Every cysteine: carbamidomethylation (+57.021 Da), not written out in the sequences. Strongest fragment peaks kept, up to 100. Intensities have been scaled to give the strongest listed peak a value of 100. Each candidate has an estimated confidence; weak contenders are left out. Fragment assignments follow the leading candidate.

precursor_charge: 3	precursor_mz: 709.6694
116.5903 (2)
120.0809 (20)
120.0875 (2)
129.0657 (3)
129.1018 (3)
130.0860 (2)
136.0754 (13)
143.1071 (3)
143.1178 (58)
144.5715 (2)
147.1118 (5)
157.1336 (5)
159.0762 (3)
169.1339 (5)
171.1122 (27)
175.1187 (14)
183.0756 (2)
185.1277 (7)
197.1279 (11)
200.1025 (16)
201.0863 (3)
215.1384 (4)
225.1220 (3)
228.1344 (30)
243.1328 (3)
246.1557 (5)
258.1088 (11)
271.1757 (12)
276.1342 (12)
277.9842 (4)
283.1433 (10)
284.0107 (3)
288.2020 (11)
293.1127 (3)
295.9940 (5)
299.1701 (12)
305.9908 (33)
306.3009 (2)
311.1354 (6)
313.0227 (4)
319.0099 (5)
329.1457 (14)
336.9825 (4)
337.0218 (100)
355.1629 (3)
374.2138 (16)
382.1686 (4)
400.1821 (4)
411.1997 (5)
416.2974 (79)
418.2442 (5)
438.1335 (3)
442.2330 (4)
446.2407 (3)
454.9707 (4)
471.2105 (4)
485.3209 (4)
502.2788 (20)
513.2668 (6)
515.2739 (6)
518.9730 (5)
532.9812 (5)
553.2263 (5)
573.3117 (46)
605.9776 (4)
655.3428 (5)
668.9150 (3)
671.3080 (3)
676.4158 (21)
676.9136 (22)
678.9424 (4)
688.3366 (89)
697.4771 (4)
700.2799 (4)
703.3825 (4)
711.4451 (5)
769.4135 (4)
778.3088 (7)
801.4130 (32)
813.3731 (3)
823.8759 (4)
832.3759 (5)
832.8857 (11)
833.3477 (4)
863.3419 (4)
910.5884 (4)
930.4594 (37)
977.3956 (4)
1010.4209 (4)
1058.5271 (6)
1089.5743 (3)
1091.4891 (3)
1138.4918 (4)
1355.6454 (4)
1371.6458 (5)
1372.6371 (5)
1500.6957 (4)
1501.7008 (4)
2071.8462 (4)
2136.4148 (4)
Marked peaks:
* 688.3366 = y(6)+
* 143.1178 = a(2)+
* 573.3117 = y(5)+
* 930.4594 = y(8)+
* 801.4130 = y(7)+
* 228.1344 = b(3)+
* 171.1122 = b(2)+
* 502.2788 = y(4)+
* 120.0809 = Imm-F
* 374.2138 = y(3)+
* 200.1025 = int(AQ)
* 175.1187 = y(1)+
* 136.0754 = Imm-Y
* 276.1342 = int(GAF)
* 271.1757 = a(4)+
* 299.1701 = b(4)+
* 832.8857 = y(14)-NH3++
* 258.1088 = int(QE)
* 1058.5271 = y(9)+
* 246.1557 = y(2)+
* 418.2442 = a(5)+
* 1372.6371 = y(12)-NH3+
* 1371.6458 = y(12)-H2O+
* 832.3759 = y(14)-H2O++
* 1501.7008 = y(13)-H2O+ isotope
* 1500.6957 = y(13)-H2O+
* 215.1384 = int(EL-CO)
* 129.0657 = int(GA)
* 225.1220 = int(EL-H2O)
* 671.3080 = y(6)-NH3+
* 243.1328 = int(EL)
* 446.2407 = b(5)+
* 293.1127 = int(YE)
Peptide call: GLGAFYEETTQELDAQQAR 0.99
Modifications: none
From protein: tRNA-dihydrouridine(20) synthase [NAD(P)+]-like (DUS2, Q9NX74)
Location: 315-333
Residues the ladder does not order: G1-L2, Y6-T10

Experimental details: This one is from Homo sapiens. The fragmentation method was HCD.